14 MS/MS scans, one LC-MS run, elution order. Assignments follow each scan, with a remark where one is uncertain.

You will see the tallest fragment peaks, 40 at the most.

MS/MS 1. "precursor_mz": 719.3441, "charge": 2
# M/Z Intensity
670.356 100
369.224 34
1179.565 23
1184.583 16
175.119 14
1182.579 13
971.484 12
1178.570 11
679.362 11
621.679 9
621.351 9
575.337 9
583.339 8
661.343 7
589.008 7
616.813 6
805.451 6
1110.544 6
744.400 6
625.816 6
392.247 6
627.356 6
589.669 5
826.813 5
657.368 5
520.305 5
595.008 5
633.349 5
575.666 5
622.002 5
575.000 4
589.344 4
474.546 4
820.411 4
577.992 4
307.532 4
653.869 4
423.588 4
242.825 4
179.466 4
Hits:
#1 [+304.2071]-SGAHSSAS[+79.9663]PPR | 80%
#2 [+304.2071]-SGAHSS[+79.9663]ASPPR | 15%
Localization is not certain.
Fragment ions (first sequence): y(1) (175.119) | y(3) (369.224) | b(1) (392.247) | b(3) (520.305) | b(4) (657.368) | precursor-98^2+ (670.356) | b(5) (744.400) | y(8)-98 (820.411) | b(8)-98 (971.484)

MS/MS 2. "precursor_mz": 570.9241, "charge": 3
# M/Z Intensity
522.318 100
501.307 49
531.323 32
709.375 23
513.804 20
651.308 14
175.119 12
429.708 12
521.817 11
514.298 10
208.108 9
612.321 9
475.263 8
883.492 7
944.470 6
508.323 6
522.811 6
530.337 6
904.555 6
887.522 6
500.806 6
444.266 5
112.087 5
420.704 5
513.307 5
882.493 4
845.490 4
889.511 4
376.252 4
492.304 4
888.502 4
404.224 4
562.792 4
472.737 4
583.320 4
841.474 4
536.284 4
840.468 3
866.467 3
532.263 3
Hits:
#1 [+304.2071]-AC[+57.0215]DSS[+79.9663]PPHATQR | 75%
#2 [+304.2071]-AC[+57.0215]DS[+79.9663]SPPHATQR | 20%
Localization is not certain.
Fragment ions (first sequence): immonium R-17 (112.087) | y(1) (175.119) | b(1) (376.252) | y(3) (404.224) | y(4) (475.263) | b(2) (536.284) | y(5) (612.321) | b(3) (651.308) | y(6) (709.375)

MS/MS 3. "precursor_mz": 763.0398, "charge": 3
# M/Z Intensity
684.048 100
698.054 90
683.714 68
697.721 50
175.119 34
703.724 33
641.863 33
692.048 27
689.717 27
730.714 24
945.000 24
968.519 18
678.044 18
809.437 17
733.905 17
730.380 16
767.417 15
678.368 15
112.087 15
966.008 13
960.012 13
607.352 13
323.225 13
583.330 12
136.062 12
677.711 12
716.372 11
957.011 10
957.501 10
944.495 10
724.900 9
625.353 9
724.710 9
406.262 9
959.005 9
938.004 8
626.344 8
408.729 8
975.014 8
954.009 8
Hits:
#1 [+304.2071]-THTTALAGRS[+79.9663]PS[+79.9663]PASGRR | 60%
#2 [+304.2071]-THTTALAGRS[+79.9663]PSPAS[+79.9663]GRR | 20%
Localization is not certain.
Fragment ions (first sequence): immonium R-17 (112.087) | y(1) (175.119) | b(1) (406.262) | b(5)^2+ (408.729) | b(9)^2+ (607.352) | y(6)-18 (625.353) | y(6)-17 (626.344) | b(10)-98^2+ (641.863) | precursor-98^3+ (730.380) | precursor-98^3+ 13C (730.714) | y(8)-98 (809.437)

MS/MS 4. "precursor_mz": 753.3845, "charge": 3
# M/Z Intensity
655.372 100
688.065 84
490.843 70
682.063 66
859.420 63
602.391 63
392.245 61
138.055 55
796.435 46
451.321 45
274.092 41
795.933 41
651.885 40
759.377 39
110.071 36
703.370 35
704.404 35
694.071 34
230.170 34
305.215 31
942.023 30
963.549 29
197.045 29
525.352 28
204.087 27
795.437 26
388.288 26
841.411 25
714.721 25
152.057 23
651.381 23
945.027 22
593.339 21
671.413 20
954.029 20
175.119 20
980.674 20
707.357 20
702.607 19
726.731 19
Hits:
#1 [+304.2071]-SSSHSS[+79.9663]PGS[+79.9663]PK[+304.2071]K[+304.2071] | 50%
#2 [+304.2071]-SSSHS[+79.9663]SPGS[+79.9663]PK[+304.2071]K[+304.2071] | 45%
Localization is not certain.
Fragment ions (first sequence): immonium H (110.071) | tag ion (305.215) | b(1) (392.245) | y(1) (451.321) | y(3)^2+ (490.843) | y(4)-98^2+ (525.352) | y(6)-98^2+ (602.391) | y(6)^2+ (651.381) | b(4) (703.370) | b(6)-98 (859.420) | y(3) (980.674)

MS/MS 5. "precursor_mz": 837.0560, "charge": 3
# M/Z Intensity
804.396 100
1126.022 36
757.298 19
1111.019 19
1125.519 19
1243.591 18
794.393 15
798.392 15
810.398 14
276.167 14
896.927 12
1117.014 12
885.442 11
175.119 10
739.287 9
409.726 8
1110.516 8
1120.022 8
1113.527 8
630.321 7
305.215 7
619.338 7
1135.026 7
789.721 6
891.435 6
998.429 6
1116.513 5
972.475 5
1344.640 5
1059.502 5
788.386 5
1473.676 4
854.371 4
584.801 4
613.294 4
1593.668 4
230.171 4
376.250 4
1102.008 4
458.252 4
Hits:
#1 [+304.2071]-ASSS[+79.9663]YRETPSSSPASPQETR | 45%
#2 [+304.2071]-AS[+79.9663]SSYRETPSSSPASPQETR | 35%
#3 [+304.2071]-ASS[+79.9663]SYRETPSSSPASPQETR | 20%
Localization is not certain.
Fragment ions (first sequence): y(1) (175.119) | y(2) (276.167) | tag ion (305.215) | b(1) (376.250) | b(8)-98^2+ (584.801) | y(5)-17 (613.294) | b(4)-98 (619.338) | y(5) (630.321) | y(7) (788.386) | precursor-98^3+ (804.396) | y(8) (885.442) | b(15)-98^2+ (891.435) | y(16)^2+ (896.927) | y(9) (972.475) | y(10) (1059.502) | y(12) (1243.591) | y(13) (1344.640) | y(14) (1473.676)

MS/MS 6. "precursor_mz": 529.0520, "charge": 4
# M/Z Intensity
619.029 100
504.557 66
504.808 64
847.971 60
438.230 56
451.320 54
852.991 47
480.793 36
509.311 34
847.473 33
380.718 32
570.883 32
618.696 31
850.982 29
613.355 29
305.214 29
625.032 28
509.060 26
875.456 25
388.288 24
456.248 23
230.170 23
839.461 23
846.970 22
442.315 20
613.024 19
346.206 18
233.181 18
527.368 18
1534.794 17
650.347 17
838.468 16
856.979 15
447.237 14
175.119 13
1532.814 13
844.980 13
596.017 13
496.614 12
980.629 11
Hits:
#1 [+304.2071]-RTES[+79.9663]DSGLK[+304.2071]K[+304.2071] | 95%
Fragment ions: tag ion (305.214) | b(3)^2+ (346.206) | b(4)-98^2+ (380.718) | b(5)-98^2+ (438.230) | y(2)^2+ (442.315) | y(1) (451.320) | precursor-98^4+ (504.557) | precursor-98^4+ 13C (504.808) | y(4)^2+ (527.368) | y(5)^2+ (570.883) | b(5)-98 (875.456) | y(8)-17 (1534.794)

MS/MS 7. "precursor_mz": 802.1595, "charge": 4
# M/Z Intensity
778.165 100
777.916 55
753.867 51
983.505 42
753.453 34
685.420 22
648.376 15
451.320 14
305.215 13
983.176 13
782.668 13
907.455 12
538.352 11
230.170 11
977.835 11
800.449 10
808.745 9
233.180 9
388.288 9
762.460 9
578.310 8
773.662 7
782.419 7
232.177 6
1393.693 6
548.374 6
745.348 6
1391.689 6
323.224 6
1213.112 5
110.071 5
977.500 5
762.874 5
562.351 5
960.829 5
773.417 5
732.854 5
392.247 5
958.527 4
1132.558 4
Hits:
#1 [+304.2071]-SGEIK[+304.2071]GNGS[+79.9663]GGSRENSTVDFSK[+304.2071] | 25%
#2 [+304.2071]-SGEIK[+304.2071]GNGSGGSRENS[+79.9663]TVDFSK[+304.2071] | 25%
#3 [+304.2071]-SGEIK[+304.2071]GNGSGGS[+79.9663]RENSTVDFSK[+304.2071] | 25%
#4 [+304.2071]-SGEIK[+304.2071]GNGSGGSRENST[+79.9663]VDFSK[+304.2071] | 10%
Localization is not certain.
Fragment ions (first sequence): tag ion (305.215) | b(1) (392.247) | y(1) (451.320) | y(2) (538.352) | b(5)^2+ (562.351) | b(3) (578.310) | y(3) (685.420) | y(4) (800.449) | y(15)-98^2+ (907.455)

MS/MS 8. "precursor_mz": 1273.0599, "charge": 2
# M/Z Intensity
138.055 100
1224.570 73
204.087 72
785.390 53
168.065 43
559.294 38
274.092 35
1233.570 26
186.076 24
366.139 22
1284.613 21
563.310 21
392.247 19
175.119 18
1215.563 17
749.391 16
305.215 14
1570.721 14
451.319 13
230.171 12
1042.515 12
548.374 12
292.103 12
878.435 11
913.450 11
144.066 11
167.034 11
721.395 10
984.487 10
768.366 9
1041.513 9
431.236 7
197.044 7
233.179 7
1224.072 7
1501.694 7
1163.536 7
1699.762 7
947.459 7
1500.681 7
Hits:
#1 [+304.2071]-SGNWES[+79.9663]SEGWGAQPEGAGAQR | 95%
Fragment ions: y(1) (175.119) | tag ion (305.215) | b(1) (392.247) | y(4) (431.236) | y(6) (559.294) | b(3) (563.310) | a(4) (721.395) | b(4) (749.391) | y(8)-17 (768.366) | y(8) (785.390) | b(5) (878.435) | y(9) (913.450) | b(6)-98 (947.459) | y(10) (984.487) | y(11) (1041.513) | b(8)-98 (1163.536) | precursor-98^2+ (1224.072) | y(13) (1284.613) | y(15) (1500.681) | y(15) 13C (1501.694)

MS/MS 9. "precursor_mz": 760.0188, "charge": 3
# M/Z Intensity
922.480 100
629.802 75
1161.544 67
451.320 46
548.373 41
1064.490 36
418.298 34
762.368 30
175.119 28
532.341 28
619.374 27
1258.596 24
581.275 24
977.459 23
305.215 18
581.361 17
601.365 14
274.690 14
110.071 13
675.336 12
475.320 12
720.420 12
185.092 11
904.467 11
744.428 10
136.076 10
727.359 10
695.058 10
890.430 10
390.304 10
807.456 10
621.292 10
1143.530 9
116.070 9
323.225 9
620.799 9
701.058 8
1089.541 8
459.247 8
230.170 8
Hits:
#1 [+304.2071]-LGGSTSDPPSSQSFS[+79.9663]FHR | 95%
Fragment ions: immonium H (110.071) | y(1) (175.119) | internal PS (185.092) | tag ion (305.215) | a(1) (390.304) | b(1) (418.298) | y(3) (459.247) | b(2) (475.320) | b(3) (532.341) | y(10)-98^2+ (581.275) | b(4)-18 (601.365) | b(4) (619.374) | y(11)-98^2+ (629.802) | y(5)-98 (675.336) | b(5) (720.420) | precursor-98^3+ (727.359) | y(6)-98 (762.368) | b(6) (807.456) | y(7)-98 (890.430) | b(7)-18 (904.467) | b(7) (922.480) | y(8)-98 (977.459) | y(9)-98 (1064.490) | y(10)-98 (1161.544) | y(11)-98 (1258.596)

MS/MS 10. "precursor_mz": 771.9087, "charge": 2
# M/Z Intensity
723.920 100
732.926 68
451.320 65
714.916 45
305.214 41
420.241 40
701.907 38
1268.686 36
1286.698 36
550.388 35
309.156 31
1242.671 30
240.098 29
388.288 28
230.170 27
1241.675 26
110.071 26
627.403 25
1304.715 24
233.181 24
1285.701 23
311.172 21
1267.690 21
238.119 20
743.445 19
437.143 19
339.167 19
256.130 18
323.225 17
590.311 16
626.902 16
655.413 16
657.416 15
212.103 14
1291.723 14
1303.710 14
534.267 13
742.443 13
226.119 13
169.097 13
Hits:
#1 [+304.2071]-DTS[+79.9663]LSGFK[+304.2071] | 70%
#2 [+304.2071]-DT[+79.9663]SLSGFK[+304.2071] | 20%
Localization is not certain.
Fragment ions (first sequence): tag ion (305.214) | b(1) (420.241) | y(1) (451.320) | b(3)-98 (590.311) | y(3) (655.413) | y(4) (742.443)

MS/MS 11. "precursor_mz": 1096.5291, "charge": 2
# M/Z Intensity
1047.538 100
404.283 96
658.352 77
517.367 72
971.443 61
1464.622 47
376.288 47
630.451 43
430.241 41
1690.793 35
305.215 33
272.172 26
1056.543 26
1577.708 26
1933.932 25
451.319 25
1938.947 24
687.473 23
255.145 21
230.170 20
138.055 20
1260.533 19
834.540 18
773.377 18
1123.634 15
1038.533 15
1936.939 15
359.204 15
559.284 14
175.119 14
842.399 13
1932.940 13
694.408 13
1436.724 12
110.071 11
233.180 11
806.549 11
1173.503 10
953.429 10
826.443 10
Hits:
#1 [+304.2071]-VLLGFSSDES[+79.9663]DVEASPR | 99%
Fragment ions: y(1) (175.119) | y(2)-17 (255.145) | y(2) (272.172) | tag ion (305.215) | y(3) (359.204) | a(1) (376.288) | b(1) (404.283) | y(4) (430.241) | b(2) (517.367) | y(5) (559.284) | b(3) (630.451) | y(6) (658.352) | b(4) (687.473) | y(7) (773.377) | a(5) (806.549) | b(5) (834.540) | y(8)-98 (842.399) | y(9)-98 (971.443) | precursor-98^2+ (1047.538) | b(8) (1123.634) | y(11)-98 (1173.503) | y(12)-98 (1260.533) | b(11)-98 (1436.724) | y(14)-98 (1464.622) | y(15)-98 (1577.708) | y(16)-98 (1690.793)

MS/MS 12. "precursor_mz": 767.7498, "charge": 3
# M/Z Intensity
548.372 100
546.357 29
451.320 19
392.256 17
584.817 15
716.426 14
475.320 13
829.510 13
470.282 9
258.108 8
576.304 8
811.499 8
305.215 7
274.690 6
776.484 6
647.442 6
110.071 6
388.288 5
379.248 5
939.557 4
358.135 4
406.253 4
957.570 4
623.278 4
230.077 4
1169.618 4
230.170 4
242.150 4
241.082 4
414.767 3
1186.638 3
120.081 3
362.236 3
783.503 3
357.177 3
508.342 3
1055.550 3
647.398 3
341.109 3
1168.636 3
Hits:
#1 [+304.2071]-GLATS[+79.9663]LQNDLQEVPK[+304.2071] | 95%
Fragment ions: internal ND (230.077) | internal LQ (242.150) | internal QE (258.108) | y(2)^2+ (274.690) | tag ion (305.215) | internal DLQ (357.177) | internal QND (358.135) | b(1) (362.236) | y(1) (451.320) | b(2) (475.320) | b(3) (546.357) | y(2) (548.372) | b(4) (647.398) | y(3) (647.442) | b(5)-98 (716.426) | y(4) (776.484) | b(6)-98 (829.510) | b(7)-98 (957.570) | b(7) (1055.550) | b(9)-98 (1186.638)

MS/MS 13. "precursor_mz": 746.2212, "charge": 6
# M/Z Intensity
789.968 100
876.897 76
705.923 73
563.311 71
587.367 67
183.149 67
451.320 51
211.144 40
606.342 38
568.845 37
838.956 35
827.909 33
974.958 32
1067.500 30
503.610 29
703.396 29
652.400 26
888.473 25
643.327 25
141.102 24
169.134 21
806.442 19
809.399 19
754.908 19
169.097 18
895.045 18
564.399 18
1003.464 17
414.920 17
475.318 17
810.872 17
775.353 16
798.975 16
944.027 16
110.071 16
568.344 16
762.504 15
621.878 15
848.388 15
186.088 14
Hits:
#1 [+304.2071]-GSNPLDGRDS[+79.9663]PSAGGPVGQLEPIPIPAPAS[+79.9663]PGTRPTLK[+304.2071] | 85%
Fragment ions: internal PA-28 (141.102) | internal PA (169.097) | internal PL-28 (183.149) | internal GQ (186.088) | internal PL (211.144) | y(1) (451.320) | y(11)^3+ (503.610) | b(3) (563.311) | y(2) (564.399) | y(8)^2+ (587.367) | y(9)-98^2+ (621.878) | y(11)-98^2+ (705.923) | y(11)^2+ (754.908) | y(4) (762.504) | b(12)-18^2+ (775.353) | y(13)-98^2+ (789.968) | b(13)-18^2+ (810.872) | b(15)-98^2+ (827.909) | y(13)^2+ (838.956) | b(14)^2+ (848.388) | b(15)^2+ (876.897) | b(6) (888.473) | y(15)^2+ (944.027) | b(17)^2+ (974.958) | b(18)^2+ (1003.464) | b(19)^2+ (1067.500)

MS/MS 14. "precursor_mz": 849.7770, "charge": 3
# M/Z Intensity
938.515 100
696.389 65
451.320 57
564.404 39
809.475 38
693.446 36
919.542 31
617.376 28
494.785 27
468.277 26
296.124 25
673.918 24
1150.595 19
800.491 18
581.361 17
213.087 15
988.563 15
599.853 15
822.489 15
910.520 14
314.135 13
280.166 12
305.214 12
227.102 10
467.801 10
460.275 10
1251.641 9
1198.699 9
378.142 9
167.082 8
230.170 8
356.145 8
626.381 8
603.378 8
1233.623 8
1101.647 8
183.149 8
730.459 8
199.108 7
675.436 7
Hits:
#1 [+304.2071]-YIDLEPDTPLS[+79.9663]PEELK[+304.2071] | 99%
Fragment ions: internal TP (199.108) | internal PD (213.087) | internal EP (227.102) | internal PDT-18 (296.124) | tag ion (305.214) | internal PDT (314.135) | internal PEE (356.145) | internal PLS[+79.9663] (378.142) | y(1) (451.320) | y(5)^2+ (460.275) | b(1) (468.277) | y(6)-98^2+ (494.785) | y(2) (564.404) | b(2) (581.361) | y(8)-98^2+ (599.853) | y(3)-18 (675.436) | y(3) (693.446) | b(3) (696.389) | b(4) (809.475) | y(4) (822.489) | a(5) (910.520) | y(5) (919.542) | b(5) (938.515) | y(6)-98 (988.563) | y(7)-98 (1101.647) | b(7) (1150.595) | y(8)-98 (1198.699) | b(8)-18 (1233.623) | b(8) (1251.641)

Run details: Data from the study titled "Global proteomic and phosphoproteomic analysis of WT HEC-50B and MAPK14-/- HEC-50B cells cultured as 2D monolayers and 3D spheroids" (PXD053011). Sample organism: Homo sapiens. Sample conditions: strain: HEC-50B; material: cells; time: 12 days culture; extract: phosphopeptides (Fe-NTA enrichment); mixed conditions: wild type and MAPK14 knockout, 2D monolayer and 3D spheroid; fraction: 4. Enzymatic digestion was performed using trypsin. The fragmentation method was HCD, and the measurements were made on Orbitrap Exploris 480.